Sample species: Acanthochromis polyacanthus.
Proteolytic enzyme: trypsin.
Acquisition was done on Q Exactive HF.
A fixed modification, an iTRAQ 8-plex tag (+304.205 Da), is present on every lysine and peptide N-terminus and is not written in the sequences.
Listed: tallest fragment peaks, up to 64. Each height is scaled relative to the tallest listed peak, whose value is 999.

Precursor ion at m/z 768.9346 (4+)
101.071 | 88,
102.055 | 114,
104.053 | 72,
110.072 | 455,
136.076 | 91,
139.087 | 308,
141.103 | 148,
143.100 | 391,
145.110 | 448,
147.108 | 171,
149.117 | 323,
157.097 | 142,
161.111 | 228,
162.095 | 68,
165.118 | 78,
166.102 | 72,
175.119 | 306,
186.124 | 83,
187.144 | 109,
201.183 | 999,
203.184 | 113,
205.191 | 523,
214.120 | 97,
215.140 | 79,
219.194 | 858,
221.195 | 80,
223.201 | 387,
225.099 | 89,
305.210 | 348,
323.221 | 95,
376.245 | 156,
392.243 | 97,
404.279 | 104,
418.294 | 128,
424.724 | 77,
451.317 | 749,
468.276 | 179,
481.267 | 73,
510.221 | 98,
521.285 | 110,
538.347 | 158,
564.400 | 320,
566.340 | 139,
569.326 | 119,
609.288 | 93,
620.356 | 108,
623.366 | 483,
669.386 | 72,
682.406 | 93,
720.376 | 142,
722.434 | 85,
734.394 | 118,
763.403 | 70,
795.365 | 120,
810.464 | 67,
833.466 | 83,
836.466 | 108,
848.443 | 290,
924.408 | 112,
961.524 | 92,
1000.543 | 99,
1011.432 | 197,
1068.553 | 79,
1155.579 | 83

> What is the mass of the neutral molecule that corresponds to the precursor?
Neutral mass = 4 × (m/z − 1.00728) = 3071.709 Da.

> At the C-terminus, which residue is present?
Lysine [K].

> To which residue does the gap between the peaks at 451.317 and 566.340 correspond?
Peak-to-peak difference 115.023; matches aspartate (D), residue mass 115.027.

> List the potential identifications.
SEVNNLTGAGKEVMVVNVGDK
ID confidence: 99%
Not ruled out: none

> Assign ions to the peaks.
mz,ion
451.317,y1
623.366,y3
305.210,whole tag
848.443,b5
468.276,y6++
566.340,y2
734.394,b4
102.055,E immonium
521.285,b2
620.356,b3
836.466,y5
392.243,b1
961.524,b6
722.434,y4
104.053,M immonium

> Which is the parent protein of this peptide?
ATP synthase subunit gamma (A0A3Q1FEA9), residues 112 to 132.

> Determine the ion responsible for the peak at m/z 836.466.
m/z 836.466, ion y5, the last 5 residues (NVGDK), charge 1+.

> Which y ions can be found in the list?
y1, y2, y3, y4, y5 and y6.

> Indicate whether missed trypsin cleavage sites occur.
The peptide has 1, after K11.